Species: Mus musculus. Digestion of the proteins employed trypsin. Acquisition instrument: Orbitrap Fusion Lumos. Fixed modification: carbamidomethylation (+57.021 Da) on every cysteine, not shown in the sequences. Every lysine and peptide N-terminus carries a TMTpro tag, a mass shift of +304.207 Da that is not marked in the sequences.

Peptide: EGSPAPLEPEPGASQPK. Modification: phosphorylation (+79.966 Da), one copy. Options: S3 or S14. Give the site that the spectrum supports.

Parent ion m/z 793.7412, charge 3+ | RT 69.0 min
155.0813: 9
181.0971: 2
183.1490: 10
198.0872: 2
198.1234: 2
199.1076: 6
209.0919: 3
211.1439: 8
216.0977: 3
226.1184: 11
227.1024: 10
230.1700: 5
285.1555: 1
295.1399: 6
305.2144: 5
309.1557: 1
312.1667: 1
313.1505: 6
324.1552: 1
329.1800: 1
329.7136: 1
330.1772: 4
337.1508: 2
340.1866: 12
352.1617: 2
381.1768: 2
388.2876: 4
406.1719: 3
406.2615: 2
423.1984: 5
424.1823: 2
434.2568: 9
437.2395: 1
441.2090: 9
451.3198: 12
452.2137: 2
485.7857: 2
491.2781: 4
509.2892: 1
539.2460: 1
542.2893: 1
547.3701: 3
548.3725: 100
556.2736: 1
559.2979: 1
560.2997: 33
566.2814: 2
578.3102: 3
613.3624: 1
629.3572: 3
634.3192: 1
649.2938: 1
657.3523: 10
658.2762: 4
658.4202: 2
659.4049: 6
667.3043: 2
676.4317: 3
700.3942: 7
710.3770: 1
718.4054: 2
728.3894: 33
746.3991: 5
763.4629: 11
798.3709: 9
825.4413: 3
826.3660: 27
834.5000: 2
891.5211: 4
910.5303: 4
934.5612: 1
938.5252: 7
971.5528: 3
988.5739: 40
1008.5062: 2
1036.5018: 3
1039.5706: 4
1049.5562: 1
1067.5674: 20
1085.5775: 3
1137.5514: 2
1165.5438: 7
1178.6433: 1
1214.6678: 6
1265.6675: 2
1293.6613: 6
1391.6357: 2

Compatible with y(4)+ at 763.4629, b(5)+ at 826.3660 and y(7)+ at 988.5739: S3. Not compatible: S14. The peptide is EGS(ph)PAPLEPEPGASQPK, with the modification on S3.

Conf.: 99%
Labelled peaks: {"155.0813": "internal PG", "183.1490": "internal PL-CO", "198.0872": "internal SQ-H2O", "198.1234": "internal QP-CO", "199.1076": "internal EP-CO", "209.0919": "internal EP-H2O", "211.1439": "internal PL", "216.0977": "internal SQ", "226.1184": "internal QP", "227.1024": "internal EP", "295.1399": "internal SQP-H2O", "305.2144": "cleaved tag", "313.1505": "internal SQP", "324.1552": "internal PEP", "340.1866": "internal PLE", "381.1768": "internal PEPG", "406.2615": "a(1)+", "434.2568": "b(1)+", "437.2395": "internal PLEP", "441.2090": "internal PGASQ", "451.3198": "y(1)+", "452.2137": "internal PEPGA", "485.7857": "y(7)-H2O++", "491.2781": "b(2)+", "539.2460": "internal PEPGAS", "548.3725": "y(2)+", "560.2997": "b(3)-H3PO4+", "566.2814": "internal PLEPE", "657.3523": "b(4)-H3PO4+", "658.2762": "b(3)+", "658.4202": "y(3)-H2O+", "659.4049": "y(3)-NH3+", "676.4317": "y(3)+", "728.3894": "b(5)-H3PO4+", "763.4629": "y(4)+", "798.3709": "a(5)+", "825.4413": "b(6)-H3PO4+", "826.3660": "b(5)+", "834.5000": "y(5)+", "891.5211": "y(6)+", "938.5252": "b(7)-H3PO4+", "971.5528": "y(7)-NH3+", "988.5739": "y(7)+", "1008.5062": "a(7)+", "1036.5018": "b(7)+", "1067.5674": "b(8)-H3PO4+", "1137.5514": "a(8)+", "1165.5438": "b(8)+", "1214.6678": "y(9)+", "1293.6613": "b(10)-H3PO4+", "1391.6357": "b(10)+"}